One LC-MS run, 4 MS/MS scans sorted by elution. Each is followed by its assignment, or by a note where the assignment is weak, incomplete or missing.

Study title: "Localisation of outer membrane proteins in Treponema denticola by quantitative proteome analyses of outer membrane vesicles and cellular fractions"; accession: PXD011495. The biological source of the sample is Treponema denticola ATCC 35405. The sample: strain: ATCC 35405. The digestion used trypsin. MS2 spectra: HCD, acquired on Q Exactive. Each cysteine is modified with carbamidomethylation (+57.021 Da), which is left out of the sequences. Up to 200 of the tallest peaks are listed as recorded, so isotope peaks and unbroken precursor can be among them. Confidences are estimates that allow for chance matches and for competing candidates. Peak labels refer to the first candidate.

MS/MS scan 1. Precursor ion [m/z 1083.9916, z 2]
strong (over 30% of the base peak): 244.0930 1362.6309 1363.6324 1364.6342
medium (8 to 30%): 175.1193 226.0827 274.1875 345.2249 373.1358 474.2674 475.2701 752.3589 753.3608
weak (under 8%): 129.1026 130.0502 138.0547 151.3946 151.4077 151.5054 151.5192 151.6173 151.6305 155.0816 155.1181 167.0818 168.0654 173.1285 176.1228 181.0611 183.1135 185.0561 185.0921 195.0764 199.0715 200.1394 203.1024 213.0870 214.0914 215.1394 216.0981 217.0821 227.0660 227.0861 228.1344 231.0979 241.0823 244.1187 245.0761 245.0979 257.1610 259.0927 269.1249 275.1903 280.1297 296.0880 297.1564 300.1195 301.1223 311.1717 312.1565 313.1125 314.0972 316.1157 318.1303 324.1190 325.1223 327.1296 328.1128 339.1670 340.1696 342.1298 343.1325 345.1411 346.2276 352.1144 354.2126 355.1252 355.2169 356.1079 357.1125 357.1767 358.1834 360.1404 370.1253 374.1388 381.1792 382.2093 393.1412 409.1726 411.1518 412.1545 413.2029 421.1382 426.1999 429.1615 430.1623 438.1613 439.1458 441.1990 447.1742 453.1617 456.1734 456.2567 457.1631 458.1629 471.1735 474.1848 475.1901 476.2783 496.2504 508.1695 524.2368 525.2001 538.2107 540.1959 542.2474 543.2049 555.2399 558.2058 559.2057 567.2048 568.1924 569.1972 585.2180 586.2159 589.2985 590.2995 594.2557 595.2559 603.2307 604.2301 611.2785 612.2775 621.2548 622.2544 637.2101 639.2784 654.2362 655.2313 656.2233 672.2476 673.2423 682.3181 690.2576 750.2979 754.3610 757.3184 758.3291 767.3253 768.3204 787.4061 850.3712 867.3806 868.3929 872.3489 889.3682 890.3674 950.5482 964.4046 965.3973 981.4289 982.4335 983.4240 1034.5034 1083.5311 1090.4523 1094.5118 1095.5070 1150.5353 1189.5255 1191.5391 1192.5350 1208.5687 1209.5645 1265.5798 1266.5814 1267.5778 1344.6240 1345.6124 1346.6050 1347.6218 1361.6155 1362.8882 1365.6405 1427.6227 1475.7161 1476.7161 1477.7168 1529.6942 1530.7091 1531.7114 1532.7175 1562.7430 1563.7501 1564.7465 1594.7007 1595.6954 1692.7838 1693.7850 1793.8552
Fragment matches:
175.1193 → y1 +R
274.1875 → y2 +V
345.2249 → y3 +A
474.2674 → y4 +E
589.2985 → y5 +D
752.3589 → y6 +Y
867.3806 → y7 +D
981.4289 → y8 +N
1094.5118 → y9 +I
1265.5798 → y11 +GN
1362.6309 → y12 +P
1475.7161 → y13 +I
1562.7430 → y14 +S
244.0930 → b2 +NE
373.1358 → b3 +E
474.1848 → b4 +T
603.2307 → b5 +E
690.2576 → b6 +S
257.1610 → y2-NH3
456.2567 → y4-H2O
964.4046 → y8-NH3
1191.5391 → y10-NH3
1344.6240 → y12-H2O
1345.6124 → y12-NH3
226.0827 → b2-H2O
227.0660 → b2-NH3
355.1252 → b3-H2O
356.1079 → b3-NH3
456.1734 → b4-H2O
585.2180 → b5-H2O
672.2476 → b6-H2O
216.0981 → a2
345.1411 → a3
155.0816 → internal-PG
199.0715 → internal-ES-H2O
200.1394 → internal-NI-CO
203.1024 → internal-ET-CO
213.0870 → internal-ET-H2O
217.0821 → internal-ES
228.1344 → internal-NI
231.0979 → internal-ET
241.0823 → internal-EE-H2O
245.0761 → internal-DE
259.0927 → internal-EE
269.1249 → internal-PGN
300.1195 → internal-TES-H2O
316.1157 → internal-DEA
318.1303 → internal-TES
342.1298 → internal-EET-H2O
360.1404 → internal-EET
382.2093 → internal-IPGN
393.1412 → internal-NDY
447.1742 → internal-ETES
496.2504 → internal-PGNIN
508.1695 → internal-NDYD
611.2785 → internal-PGNIND
176.1228 → y1 13C
214.0914 → internal-ET-H2O 13C
227.0861 → b2-H2O 13C
245.0979 → b2 13C
275.1903 → y2 13C
301.1223 → internal-TES-H2O 13C
343.1325 → internal-EET-H2O 13C
346.2276 → y3 13C
357.1125 → b3-NH3 13C
374.1388 → b3 13C
475.1901 → b4 13C
475.2701 → y4 13C
586.2159 → b5-H2O 13C
590.2995 → y5 13C
604.2301 → b5 13C
612.2775 → internal-PGNIND 13C
753.3608 → y6 13C
754.3610 → y6 13C2
982.4335 → y8 13C
1095.5070 → y9 13C
1192.5350 → y10-NH3 13C
1266.5814 → y11 13C
1267.5778 → y11 13C2
1346.6050 → y12-NH3 13C
1363.6324 → y12 13C
1364.6342 → y12 13C2
1365.6405 → y12 13C3
1476.7161 → y13 13C
1477.7168 → y13 13C2
1563.7501 → y14 13C
1564.7465 → y14 13C2
Ranking:
  NEETESIPGNINDYDEAVR selected as M+2, probability 85%
  NEETESIPGN[+0.9840]INDYDEAVR selected as M+1, probability 15%

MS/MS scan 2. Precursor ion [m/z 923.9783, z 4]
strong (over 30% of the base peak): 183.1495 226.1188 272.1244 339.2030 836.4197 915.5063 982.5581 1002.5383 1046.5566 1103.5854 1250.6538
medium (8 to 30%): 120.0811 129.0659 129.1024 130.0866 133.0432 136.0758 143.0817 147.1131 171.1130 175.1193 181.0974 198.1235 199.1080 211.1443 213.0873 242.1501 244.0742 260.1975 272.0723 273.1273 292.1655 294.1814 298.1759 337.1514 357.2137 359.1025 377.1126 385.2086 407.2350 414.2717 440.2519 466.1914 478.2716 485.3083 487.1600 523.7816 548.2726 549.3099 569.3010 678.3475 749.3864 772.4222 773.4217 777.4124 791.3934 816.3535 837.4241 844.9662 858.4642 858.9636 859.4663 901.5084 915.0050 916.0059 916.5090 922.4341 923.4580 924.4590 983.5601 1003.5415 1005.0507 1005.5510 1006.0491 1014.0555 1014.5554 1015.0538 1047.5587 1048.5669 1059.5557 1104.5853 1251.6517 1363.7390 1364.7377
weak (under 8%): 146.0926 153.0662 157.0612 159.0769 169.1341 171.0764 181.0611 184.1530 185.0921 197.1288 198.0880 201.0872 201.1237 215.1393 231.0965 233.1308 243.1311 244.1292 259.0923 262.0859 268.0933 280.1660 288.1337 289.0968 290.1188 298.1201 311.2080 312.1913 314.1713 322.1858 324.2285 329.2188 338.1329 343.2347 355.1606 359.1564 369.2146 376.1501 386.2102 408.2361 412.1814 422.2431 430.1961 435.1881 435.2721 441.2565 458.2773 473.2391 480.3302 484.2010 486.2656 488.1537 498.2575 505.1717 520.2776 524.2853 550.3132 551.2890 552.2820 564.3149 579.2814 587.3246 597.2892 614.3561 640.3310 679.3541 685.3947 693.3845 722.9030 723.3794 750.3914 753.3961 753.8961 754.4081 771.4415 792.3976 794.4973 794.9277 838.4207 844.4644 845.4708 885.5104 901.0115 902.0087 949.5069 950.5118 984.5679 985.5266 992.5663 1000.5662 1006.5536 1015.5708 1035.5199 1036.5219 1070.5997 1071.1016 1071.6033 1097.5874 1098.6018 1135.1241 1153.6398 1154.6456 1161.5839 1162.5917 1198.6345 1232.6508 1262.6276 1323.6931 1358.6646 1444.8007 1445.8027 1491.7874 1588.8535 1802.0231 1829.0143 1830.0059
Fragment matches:
147.1131 → y1 +K
260.1975 → y2 +I
407.2350 → y3 +M[+15.9949]
478.2716 → y4 +A
549.3099 → y5 +A
678.3475 → y6 +E
749.3864 → y7 +A
836.4197 → y8 +S
949.5069 → y9 +I
1046.5566 → y10 +P
523.7816 → y10++
1161.5839 → y11 +D
1262.6276 → y12 +T
143.0817 → b2 +AA
272.1244 → b3 +E
385.2086 → b4 +I
548.2726 → b5 +Y
791.3934 → b7 +KD
1035.5199 → b9 +MI
753.3961 → b13++
858.4642 → b15++ +PI
1829.0143 → b16 +I
915.0050 → b16++
1014.0555 → b18++ +PT
1070.5997 → b19++ +I
1135.1241 → b20++ +Q[+0.9840]
129.1024 → y1-H2O
130.0866 → y1-NH3
343.2347 → y3-CH4SO
414.2717 → y4-CH4SO
485.3083 → y5-CH4SO
614.3561 → y6-CH4SO
772.4222 → y8-CH4SO
885.5104 → y9-CH4SO
982.5581 → y10-CH4SO
1097.5874 → y11-CH4SO
1198.6345 → y12-CH4SO
1358.6646 → y13-CH4SO
1005.0507 → b18-H2O++
1005.5510 → b18-NH3++
244.1292 → a3
357.2137 → a4
520.2776 → a5
280.1660 → internal-PIS-H2O
290.1188 → internal-AAM[+15.9949]
294.1814 → internal-IPT-H2O
298.1759 → internal-PIS
312.1913 → internal-IPT
314.1713 → internal-AEI
324.2285 → internal-PII
359.1025 → internal-CTD-H2O
359.1564 → internal-SAEA
369.2146 → internal-PISA
377.1126 → internal-CTD
480.3302 → internal-RPII
498.2575 → internal-PISAE
133.0432 → immonium C(cam)
136.0758 → immonium Y
273.1273 → b3 13C
386.2102 → b4 13C
408.2361 → y3 13C
524.2853 → y10++ 13C
550.3132 → y5 13C
679.3541 → y6 13C
750.3914 → y7 13C
753.8961 → b13++ 13C
773.4217 → y8-CH4SO 13C
792.3976 → b7 13C
837.4241 → y8 13C
838.4207 → y8 13C2
858.9636 → b15++ 13C
859.4663 → b15++ 13C2
915.5063 → b16++ 13C
916.0059 → b16++ 13C2
916.5090 → b16++ 13C3
950.5118 → y9 13C
983.5601 → y10-CH4SO 13C
984.5679 → y10-CH4SO 13C2
1006.0491 → b18-NH3++ 13C
1006.5536 → b18-NH3++ 13C2
1014.5554 → b18++ 13C
1015.0538 → b18++ 13C2
1036.5219 → b9 13C
1047.5587 → y10 13C
1048.5669 → y10 13C2
1071.1016 → b19++ 13C
1071.6033 → b19++ 13C2
1162.5917 → y11 13C
1830.0059 → b16 13C
Ranking:
  AAEIYKDMISQVRPIIPTIQ[+0.9840]CTDPISAEAAM[+15.9949]IK selected as M+2, probability 70%
  AAEIYKDMISQVRPIIPTIQCTDPISAEAAM[+15.9949]IK selected as M+3, probability 20%

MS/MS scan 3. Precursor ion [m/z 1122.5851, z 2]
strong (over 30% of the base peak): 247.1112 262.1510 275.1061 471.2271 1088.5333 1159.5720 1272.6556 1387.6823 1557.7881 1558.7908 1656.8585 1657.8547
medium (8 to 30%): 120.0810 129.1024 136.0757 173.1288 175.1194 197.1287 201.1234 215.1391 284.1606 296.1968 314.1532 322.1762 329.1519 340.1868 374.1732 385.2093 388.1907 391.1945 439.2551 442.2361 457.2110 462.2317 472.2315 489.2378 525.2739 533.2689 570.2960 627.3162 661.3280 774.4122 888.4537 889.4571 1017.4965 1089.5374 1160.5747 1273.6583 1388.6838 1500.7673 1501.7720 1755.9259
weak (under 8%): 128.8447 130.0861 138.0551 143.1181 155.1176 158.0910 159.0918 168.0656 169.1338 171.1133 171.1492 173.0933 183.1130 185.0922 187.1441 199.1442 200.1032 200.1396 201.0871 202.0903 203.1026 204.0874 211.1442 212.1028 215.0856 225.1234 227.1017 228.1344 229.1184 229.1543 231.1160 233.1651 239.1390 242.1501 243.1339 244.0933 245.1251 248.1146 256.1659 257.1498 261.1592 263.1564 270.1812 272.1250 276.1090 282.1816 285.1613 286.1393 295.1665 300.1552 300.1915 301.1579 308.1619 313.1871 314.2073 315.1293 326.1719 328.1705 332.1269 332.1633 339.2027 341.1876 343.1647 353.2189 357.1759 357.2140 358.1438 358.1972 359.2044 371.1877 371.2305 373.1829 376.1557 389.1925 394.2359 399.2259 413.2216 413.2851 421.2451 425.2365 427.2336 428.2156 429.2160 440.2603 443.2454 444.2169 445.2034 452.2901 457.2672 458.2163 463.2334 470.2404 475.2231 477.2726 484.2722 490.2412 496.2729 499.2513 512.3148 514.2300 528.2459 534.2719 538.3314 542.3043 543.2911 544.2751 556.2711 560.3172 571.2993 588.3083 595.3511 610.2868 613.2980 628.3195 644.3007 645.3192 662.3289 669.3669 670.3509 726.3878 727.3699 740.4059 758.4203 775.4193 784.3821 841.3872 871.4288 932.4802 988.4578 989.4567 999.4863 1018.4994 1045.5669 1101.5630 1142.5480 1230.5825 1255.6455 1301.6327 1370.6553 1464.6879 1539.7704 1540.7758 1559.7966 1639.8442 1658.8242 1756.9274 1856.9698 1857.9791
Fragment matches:
175.1194 → y1 +R
262.1510 → y2 +S
391.1945 → y3 +E
462.2317 → y4 +A
533.2689 → y5 +A
661.3280 → y6 +Q
774.4122 → y7 +L
888.4537 → y8 +N
1017.4965 → y9 +E
1088.5333 → y10 +A
1159.5720 → y11 +A
1272.6556 → y12 +I
1387.6823 → y13 +D
1500.7673 → y14 +I
1557.7881 → y15 +G
1656.8585 → y16 +V
1755.9259 → y17 +V
1856.9698 → y18 +T
275.1061 → b2 +ME[+14.0157]
388.1907 → b3 +L
489.2378 → b4 +T
588.3083 → b5 +V
158.0910 → y1-NH3
245.1251 → y2-NH3
373.1829 → y3-H2O
444.2169 → y4-H2O
445.2034 → y4-NH3
644.3007 → y6-NH3
871.4288 → y8-NH3
999.4863 → y9-H2O
1142.5480 → y11-NH3
1370.6553 → y13-NH3
1539.7704 → y15-H2O
1540.7758 → y15-NH3
1639.8442 → y16-NH3
471.2271 → b4-H2O
570.2960 → b5-H2O
669.3669 → b6-H2O
726.3878 → b7-H2O
247.1112 → a2
143.1181 → internal-GI-CO
171.1133 → internal-GI
171.1492 → internal-VV-CO
173.0933 → internal-AE-CO
173.1288 → internal-TV-CO
183.1130 → internal-TV-H2O
187.1441 → internal-LT-CO
197.1287 → internal-LT-H2O
199.1442 → internal-VV
200.1032 → internal-QA
200.1396 → internal-NL-CO
201.0871 → internal-AE
201.1234 → internal-TV
215.1391 → internal-LT
228.1344 → internal-NL
229.1184 → internal-ID
229.1543 → internal-E[+14.0157]L-CO
239.1390 → internal-E[+14.0157]L-H2O
242.1501 → internal-LQ
244.0933 → internal-EN
256.1659 → internal-VVG
257.1498 → internal-E[+14.0157]L
270.1812 → internal-VGI
272.1250 → internal-AAE
282.1816 → internal-TVV-H2O
286.1393 → internal-GID
296.1968 → internal-LTV-H2O
300.1552 → internal-DIA
300.1915 → internal-TVV
313.1871 → internal-LQA
314.2073 → internal-LTV
315.1293 → internal-AEN
340.1868 → internal-E[+14.0157]LT-H2O
357.1759 → internal-ENL
357.2140 → internal-TVVG
358.1972 → internal-E[+14.0157]LT
385.2093 → internal-VGID
399.2259 → internal-GIDI
427.2336 → internal-NLQA
428.2156 → internal-AENL
457.2672 → internal-E[+14.0157]LTV
248.1146 → a2 13C
263.1564 → y2 13C
276.1090 → b2 13C
341.1876 → internal-E[+14.0157]LT-H2O 13C
389.1925 → b3 13C
429.2160 → internal-AENL 13C
463.2334 → y4 13C
472.2315 → b4-H2O 13C
490.2412 → b4 13C
534.2719 → y5 13C
571.2993 → b5-H2O 13C
662.3289 → y6 13C
775.4193 → y7 13C
889.4571 → y8 13C
1018.4994 → y9 13C
1089.5374 → y10 13C
1160.5747 → y11 13C
1273.6583 → y12 13C
1388.6838 → y13 13C
1501.7720 → y14 13C
1558.7908 → y15 13C
1559.7966 → y15 13C2
1657.8547 → y16 13C
1756.9274 → y17 13C
1857.9791 → y18 13C
Ranking:
  ME[+14.0157]LTVVGIDIAAENLQAAESR, probability 90%

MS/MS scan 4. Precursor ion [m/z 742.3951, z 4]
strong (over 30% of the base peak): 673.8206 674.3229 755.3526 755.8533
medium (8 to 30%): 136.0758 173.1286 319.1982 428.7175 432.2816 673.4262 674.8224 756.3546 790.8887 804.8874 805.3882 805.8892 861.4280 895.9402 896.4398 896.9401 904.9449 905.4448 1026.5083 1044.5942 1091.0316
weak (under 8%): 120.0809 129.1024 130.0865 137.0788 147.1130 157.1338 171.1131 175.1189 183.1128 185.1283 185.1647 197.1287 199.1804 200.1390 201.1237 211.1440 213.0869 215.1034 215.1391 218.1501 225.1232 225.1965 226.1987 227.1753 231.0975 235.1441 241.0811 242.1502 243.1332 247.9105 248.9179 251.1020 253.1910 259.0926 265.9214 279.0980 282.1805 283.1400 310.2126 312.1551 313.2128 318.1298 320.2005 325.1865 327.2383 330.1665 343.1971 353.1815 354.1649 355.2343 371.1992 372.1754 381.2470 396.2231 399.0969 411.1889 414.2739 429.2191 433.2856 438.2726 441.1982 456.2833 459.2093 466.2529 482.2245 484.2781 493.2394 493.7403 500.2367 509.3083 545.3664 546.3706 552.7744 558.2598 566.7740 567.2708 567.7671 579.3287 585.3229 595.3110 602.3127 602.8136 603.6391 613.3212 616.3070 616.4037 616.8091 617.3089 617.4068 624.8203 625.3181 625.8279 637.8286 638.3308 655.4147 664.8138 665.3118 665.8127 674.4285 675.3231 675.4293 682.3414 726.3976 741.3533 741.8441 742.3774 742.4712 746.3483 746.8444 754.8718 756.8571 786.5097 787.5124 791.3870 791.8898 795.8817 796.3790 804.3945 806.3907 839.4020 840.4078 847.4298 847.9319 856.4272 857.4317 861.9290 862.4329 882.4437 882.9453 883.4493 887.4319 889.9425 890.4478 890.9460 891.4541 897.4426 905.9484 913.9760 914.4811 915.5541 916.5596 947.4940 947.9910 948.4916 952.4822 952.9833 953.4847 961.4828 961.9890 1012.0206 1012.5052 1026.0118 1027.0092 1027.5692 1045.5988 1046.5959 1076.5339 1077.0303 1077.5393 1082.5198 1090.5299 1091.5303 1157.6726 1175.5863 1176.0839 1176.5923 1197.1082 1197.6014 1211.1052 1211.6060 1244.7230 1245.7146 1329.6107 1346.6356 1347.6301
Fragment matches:
147.1130 → y1 +K
218.1501 → y2 +A
319.1982 → y3 +T
432.2816 → y4 +L
545.3664 → y5 +L
616.4037 → y6 +A
673.4262 → y7 +G
786.5097 → y8 +L
915.5541 → y9 +E
1044.5942 → y10 +E
1157.6726 → y11 +I
313.2128 → b2 +RR
856.4272 → b7
428.7175 → b7++
493.2394 → b8++ +E
566.7740 → b9++ +F
616.3070 → b10++ +V
1346.6356 → b11 +D
673.8206 → b11++
755.3526 → b12++ +Y
804.8874 → b13++ +V
861.4280 → b14++ +L
904.9449 → b15++ +S
961.4828 → b16++ +I
1026.0118 → b17++ +E
1090.5299 → b18++ +E
1175.5863 → b20++ +LG
1211.1052 → b21++ +A
129.1024 → y1-H2O
130.0865 → y1-NH3
200.1390 → y2-H2O
201.1237 → y2-NH3
414.2739 → y4-H2O
655.4147 → y7-H2O
1027.5692 → y10-NH3
839.4020 → b7-NH3
558.2598 → b9-NH3++
1329.6107 → b11-NH3
664.8138 → b11-H2O++
665.3118 → b11-NH3++
746.3483 → b12-H2O++
746.8444 → b12-NH3++
795.8817 → b13-H2O++
895.9402 → b15-H2O++
952.4822 → b16-H2O++
157.1338 → internal-AL-CO
171.1131 → internal-GL
185.1283 → internal-AL
197.1287 → internal-LT-H2O
199.1804 → internal-LL-CO
215.1034 → internal-VD
215.1391 → internal-LT
225.1232 → internal-LE-H2O
227.1753 → internal-LL
231.0975 → internal-EE-CO
241.0811 → internal-EE-H2O
242.1502 → internal-LGA
243.1332 → internal-LE
251.1020 → internal-DY-CO
259.0926 → internal-EE
279.0980 → internal-DY
312.1551 → internal-SIE-H2O
330.1665 → internal-SIE
354.1649 → internal-IEE-H2O
355.2343 → internal-LGAL
372.1754 → internal-IEE
459.2093 → internal-SIEE
120.0809 → immonium F
136.0758 → immonium Y
137.0788 → immonium Y 13C
320.2005 → y3 13C
429.2191 → b7++ 13C
433.2856 → y4 13C
493.7403 → b8++ 13C
546.3706 → y5 13C
567.2708 → b9++ 13C
567.7671 → b9++ 13C2
616.8091 → b10++ 13C
617.3089 → b10++ 13C2
617.4068 → y6 13C
665.8127 → b11-NH3++ 13C
674.3229 → b11++ 13C
674.4285 → y7 13C
674.8224 → b11++ 13C2
675.3231 → b11++ 13C3
675.4293 → y7 13C2
755.8533 → b12++ 13C
756.3546 → b12++ 13C2
756.8571 → b12++ 13C3
787.5124 → y8 13C
796.3790 → b13-H2O++ 13C
805.3882 → b13++ 13C
805.8892 → b13++ 13C2
806.3907 → b13++ 13C3
840.4078 → b7-NH3 13C
857.4317 → b7 13C
861.9290 → b14++ 13C
862.4329 → b14++ 13C2
896.4398 → b15-H2O++ 13C
896.9401 → b15-H2O++ 13C2
897.4426 → b15-H2O++ 13C3
905.4448 → b15++ 13C
905.9484 → b15++ 13C2
916.5596 → y9 13C
952.9833 → b16-H2O++ 13C
953.4847 → b16-H2O++ 13C2
961.9890 → b16++ 13C
1026.5083 → b17++ 13C
1027.0092 → b17++ 13C2
1045.5988 → y10 13C
1046.5959 → y10 13C2
1091.0316 → b18++ 13C
1091.5303 → b18++ 13C2
1176.0839 → b20++ 13C
1176.5923 → b20++ 13C2
1211.6060 → b21++ 13C
1347.6301 → b11 13C
Ranking:
  RREGLEDEFVDYVLSIEELGALLTAK selected as M+1, probability 99%